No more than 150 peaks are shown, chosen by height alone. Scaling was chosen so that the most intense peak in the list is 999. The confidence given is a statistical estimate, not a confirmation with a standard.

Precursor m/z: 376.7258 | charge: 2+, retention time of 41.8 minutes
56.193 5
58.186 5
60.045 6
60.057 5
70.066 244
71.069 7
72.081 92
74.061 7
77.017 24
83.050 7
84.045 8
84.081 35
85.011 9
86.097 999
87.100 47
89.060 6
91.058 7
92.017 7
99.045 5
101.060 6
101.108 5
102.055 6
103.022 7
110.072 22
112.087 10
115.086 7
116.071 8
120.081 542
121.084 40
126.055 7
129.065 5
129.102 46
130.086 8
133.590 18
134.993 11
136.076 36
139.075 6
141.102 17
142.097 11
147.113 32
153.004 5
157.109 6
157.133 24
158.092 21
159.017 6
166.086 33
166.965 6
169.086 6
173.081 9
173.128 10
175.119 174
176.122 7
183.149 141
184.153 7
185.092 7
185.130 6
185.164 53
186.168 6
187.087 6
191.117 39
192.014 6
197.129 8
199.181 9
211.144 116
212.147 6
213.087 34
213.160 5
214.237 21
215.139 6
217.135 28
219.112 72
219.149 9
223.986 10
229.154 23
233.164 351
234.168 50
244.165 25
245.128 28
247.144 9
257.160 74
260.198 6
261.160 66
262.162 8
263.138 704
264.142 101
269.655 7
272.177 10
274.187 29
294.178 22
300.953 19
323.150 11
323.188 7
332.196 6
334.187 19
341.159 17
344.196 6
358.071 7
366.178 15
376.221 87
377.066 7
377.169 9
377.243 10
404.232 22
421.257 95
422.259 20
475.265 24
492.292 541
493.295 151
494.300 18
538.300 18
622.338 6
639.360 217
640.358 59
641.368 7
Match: IVAAHNK
Chance of being right: 70%
Close rivals: anything else, probability 30%
Ion assignments: 72.081 Imm-V, 84.081 Imm-K-17, 86.097 Imm-L/I, 87.100 Imm-L/I isotope, 101.108 Imm-K, 110.072 Imm-H, 129.102 y1-18, 130.086 y1-17, 147.113 y1, 185.164 a2, 186.168 a2 isotope, 213.160 b2, 261.160 y2, 262.162 y2 isotope, 492.292 b5, 493.295 b5 isotope, 494.300 b5 2nd isotope, 622.338 y6-17, 639.360 y6, 640.358 y6 isotope

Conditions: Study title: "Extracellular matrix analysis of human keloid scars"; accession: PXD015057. The sample was prepared from Homo sapiens. Sample details: material: dermis (de-epithelialized skin); extract: 0.5 M sodium chloride (loosely bound ECM fraction). Digest: trypsin. Data were collected on Q Exactive.